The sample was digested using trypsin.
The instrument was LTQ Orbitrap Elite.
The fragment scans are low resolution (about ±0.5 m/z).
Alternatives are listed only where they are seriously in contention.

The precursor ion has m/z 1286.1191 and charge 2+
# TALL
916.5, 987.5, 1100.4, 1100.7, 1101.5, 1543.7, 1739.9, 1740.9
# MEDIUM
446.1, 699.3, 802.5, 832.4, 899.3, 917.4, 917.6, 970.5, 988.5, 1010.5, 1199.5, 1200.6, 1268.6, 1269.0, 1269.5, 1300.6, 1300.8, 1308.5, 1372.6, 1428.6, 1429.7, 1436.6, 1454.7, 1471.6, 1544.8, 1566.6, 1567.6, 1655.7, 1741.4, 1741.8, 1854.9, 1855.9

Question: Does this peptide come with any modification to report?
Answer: No, none.

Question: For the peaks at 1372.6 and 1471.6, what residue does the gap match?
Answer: The spacing of 99.0 matches valine (V), whose residue mass is 99.1.

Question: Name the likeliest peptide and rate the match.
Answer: ESTVNWDPVDQTVLANEQVVDGR
Reliability: confident

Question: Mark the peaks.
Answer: 1739.9 y16, 987.5 y9, 1100.4 y10, 1740.9 y16 iso1, 916.5 y8, 1543.7 y14, 1428.6 y13, 1854.9 y17, 1855.9 y17 iso1, 1566.6 b14-H2O, 988.5 y9 iso1, 1429.7 y13 iso1, 802.5 y7, 1300.6 y12, 1471.6 b13, 832.4 b7, 1454.7 b13-NH3, 1199.5 y11, 699.3 b6-H2O, 1200.6 y11 iso1, 1010.5 b9-H2O, 917.4 y8 iso1, 1655.7 b15, 1544.8 y14 iso1, 446.1 y4, 1372.6 b12, 970.5 y9-NH3, 899.3 y8-NH3